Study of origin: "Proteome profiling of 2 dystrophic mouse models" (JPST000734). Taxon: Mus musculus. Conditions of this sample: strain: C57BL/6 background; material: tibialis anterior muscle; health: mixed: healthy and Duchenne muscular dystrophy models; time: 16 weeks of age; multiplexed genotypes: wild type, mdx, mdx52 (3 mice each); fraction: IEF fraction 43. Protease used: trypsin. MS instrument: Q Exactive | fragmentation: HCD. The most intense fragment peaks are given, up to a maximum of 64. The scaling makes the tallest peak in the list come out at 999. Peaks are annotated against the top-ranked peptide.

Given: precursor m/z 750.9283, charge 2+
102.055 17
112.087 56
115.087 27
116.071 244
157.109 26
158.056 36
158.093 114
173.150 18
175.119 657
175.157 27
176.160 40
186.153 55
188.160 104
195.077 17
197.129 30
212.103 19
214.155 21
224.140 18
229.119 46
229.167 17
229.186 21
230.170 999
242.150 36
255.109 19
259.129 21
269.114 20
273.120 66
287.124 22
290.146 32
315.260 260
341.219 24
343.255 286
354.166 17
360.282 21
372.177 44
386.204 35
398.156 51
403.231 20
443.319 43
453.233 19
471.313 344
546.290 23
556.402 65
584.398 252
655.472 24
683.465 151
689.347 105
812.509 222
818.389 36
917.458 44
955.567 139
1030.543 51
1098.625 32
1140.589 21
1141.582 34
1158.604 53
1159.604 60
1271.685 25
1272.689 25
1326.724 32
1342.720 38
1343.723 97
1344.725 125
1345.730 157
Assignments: E immonium (102.055), R-NH3 immonium (112.087), y1-H2O (157.109), y1-NH3 (158.093), y1 (175.119), int(QL-CO) (214.155), int(VE) (229.119), cleaved tag (230.170), int(QL) (242.150), int(E(me)E(me)-CO) (259.129), int(E(me)E(me)-H2O) (269.114), y2-NH3 (273.120), int(E(me)E(me)) (287.124), y2 (290.146), a1 (315.260), int(QLV) (341.219), b1 (343.255), int(VEE(me)-H2O) (354.166), int(VEE(me)) (372.177), y3-NH3 (386.204), y3 (403.231), a2 (443.319), b2 (471.313), y4 (546.290), a3 (556.402), b3 (584.398), a4 (655.472), b4 (683.465), y5 (689.347), b5 (812.509), y6 (818.389), y7 (917.458), b6 (955.567), y8 (1030.543), b7 (1098.625), y9-H2O (1140.589), y9-NH3 (1141.582), y9 (1158.604), y9 13C (1159.604)
Call: (tmt)-IQLVEE(me)E(me)LDR
Reliability: very likely
Theoretical neutral mass: 1499.8398 Da
Mass error: +1.5 ppm
Intensity explained: 78%
Measured neutral mass: 1499.842 Da